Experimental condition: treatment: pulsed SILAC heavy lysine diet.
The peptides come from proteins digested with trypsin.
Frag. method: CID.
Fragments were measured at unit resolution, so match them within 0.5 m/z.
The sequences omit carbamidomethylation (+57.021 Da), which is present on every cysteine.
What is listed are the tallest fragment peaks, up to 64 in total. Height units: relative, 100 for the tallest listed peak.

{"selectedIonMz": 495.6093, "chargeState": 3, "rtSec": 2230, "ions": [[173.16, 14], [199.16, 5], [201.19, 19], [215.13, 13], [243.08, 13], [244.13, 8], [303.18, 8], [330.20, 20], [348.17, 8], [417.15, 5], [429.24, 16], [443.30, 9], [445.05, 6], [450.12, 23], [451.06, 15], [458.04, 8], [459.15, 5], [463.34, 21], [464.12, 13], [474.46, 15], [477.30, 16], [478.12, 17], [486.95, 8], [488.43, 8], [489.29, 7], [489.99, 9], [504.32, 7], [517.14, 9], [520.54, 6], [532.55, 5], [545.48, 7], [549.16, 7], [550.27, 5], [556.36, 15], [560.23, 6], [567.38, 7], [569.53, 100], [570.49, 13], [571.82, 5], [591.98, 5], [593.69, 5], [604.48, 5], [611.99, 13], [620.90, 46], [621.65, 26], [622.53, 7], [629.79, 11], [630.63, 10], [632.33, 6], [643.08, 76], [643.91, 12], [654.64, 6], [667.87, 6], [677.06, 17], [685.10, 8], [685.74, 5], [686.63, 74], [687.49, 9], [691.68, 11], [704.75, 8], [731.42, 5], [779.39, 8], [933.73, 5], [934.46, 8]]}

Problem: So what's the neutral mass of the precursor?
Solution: 1483.806 Da, which is the difference m/z − 1.00728 multiplied by 3.

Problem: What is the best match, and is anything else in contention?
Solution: {"ISM[+15.9949]PDVGLNLKGPK": "very high"}

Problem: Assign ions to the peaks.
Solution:
429.24: y4
215.13: y4(2+)
569.53: y11(2+)
643.08: y12(2+)
686.63: y13(2+)
201.19: b2
348.17: b3
560.23: b5
620.90: b12(2+)
173.16: a2
330.20: b3-H2O or b6(2+)
463.34: y9(2+) or b9-H2O(2+)
489.99: precursor-H2O(3+)

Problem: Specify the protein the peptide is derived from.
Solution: AHNAK nucleoprotein (Ahnak, E9Q616), residues 1698 to 1711.